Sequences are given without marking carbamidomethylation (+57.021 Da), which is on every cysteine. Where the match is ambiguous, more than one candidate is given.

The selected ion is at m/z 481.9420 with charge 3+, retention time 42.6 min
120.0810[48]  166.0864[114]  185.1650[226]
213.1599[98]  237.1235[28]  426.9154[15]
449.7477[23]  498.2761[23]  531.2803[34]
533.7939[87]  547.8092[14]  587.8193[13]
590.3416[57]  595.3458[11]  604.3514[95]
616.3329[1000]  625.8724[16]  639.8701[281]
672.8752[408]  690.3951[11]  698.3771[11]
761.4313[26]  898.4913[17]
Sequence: VLGLYHARPSLAF
Certainty: 99%
Modifications: none | Elemental formula: C69H106N18O16 | Theoretical neutral mass: 1442.8034 Da | Explained intensity: 92% | Residues the ladder does not order: R8-S10
Peak annotations:
imm F 120.0810
y1 166.0864
a2 185.1650
b2 213.1599
y2 237.1235
y8^2 449.7477
y9^2 531.2803
b10^2 547.8092
y10^2 587.8193
b11-18^2 595.3458
b11^2 604.3514
y11^2 616.3329
b12^2 639.8701
y12^2 672.8752
y6 690.3951
y7 761.4313
y8 898.4913

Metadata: Experimental condition: run type: standard. The experiment used HCD for fragmentation. The sample consists of synthetic peptides.